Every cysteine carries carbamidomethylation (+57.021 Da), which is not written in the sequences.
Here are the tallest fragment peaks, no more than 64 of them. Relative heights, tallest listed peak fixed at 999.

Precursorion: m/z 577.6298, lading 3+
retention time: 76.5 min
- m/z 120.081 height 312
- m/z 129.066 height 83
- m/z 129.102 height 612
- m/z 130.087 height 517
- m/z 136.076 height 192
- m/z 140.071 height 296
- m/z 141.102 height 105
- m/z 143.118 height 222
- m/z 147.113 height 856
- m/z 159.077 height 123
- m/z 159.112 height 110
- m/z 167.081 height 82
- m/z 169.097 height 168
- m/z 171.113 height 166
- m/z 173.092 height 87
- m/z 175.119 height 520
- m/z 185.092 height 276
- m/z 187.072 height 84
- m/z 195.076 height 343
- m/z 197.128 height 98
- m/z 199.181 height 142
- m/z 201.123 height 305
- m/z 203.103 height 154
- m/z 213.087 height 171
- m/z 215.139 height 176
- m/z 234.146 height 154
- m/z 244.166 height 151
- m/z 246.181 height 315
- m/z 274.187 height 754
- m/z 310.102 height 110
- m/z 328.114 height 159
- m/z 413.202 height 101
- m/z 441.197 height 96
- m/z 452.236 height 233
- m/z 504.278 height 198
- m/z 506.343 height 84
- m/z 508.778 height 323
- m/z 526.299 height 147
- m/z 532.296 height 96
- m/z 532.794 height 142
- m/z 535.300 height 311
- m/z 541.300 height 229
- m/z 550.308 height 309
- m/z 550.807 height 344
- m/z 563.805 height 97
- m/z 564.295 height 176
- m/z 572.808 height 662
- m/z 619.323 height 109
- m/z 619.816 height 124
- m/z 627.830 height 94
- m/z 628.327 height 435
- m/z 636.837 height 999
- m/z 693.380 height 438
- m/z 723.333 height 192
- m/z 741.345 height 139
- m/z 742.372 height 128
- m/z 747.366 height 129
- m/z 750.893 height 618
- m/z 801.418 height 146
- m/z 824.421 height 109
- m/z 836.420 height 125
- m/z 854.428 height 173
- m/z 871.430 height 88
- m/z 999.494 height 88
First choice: ETDLQQLRNETEVR
Certainty: confident, 99%
Mods: none
Calculated monoisotopic mass: 1729.8595 Da
Intensity explained: 41%
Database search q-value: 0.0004
Protein: Dynamin-like GTPase OPA1, mitochondrial (eat-3, Q18965)
Taxon: Caenorhabditis elegans
Measured neutral mass: 1729.868 Da
Labelled peaks:
m/z 175.119: y1
m/z 203.103: a2
m/z 213.087: b2-H2O
m/z 274.187: y2
m/z 328.114: b3-H2O
m/z 441.197: b4-H2O
m/z 452.236: y7^2+
m/z 504.278: y4
m/z 508.778: y8^2+
m/z 563.805: y9-H2O^2+
m/z 564.295: y9-NH3^2+
m/z 572.808: y9^2+
m/z 627.830: y10-H2O^2+
m/z 628.327: y10-NH3^2+
m/z 636.837: y10^2+
m/z 693.380: y11^2+
m/z 747.366: y6
m/z 750.893: y12^2+
m/z 801.418: y13^2+

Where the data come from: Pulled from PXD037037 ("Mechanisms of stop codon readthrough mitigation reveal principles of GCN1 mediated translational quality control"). The study's record names Caenorhabditis elegans and Homo sapiens. The proteins had been digested by trypsin. Run on Q Exactive HF, fragmented with HCD.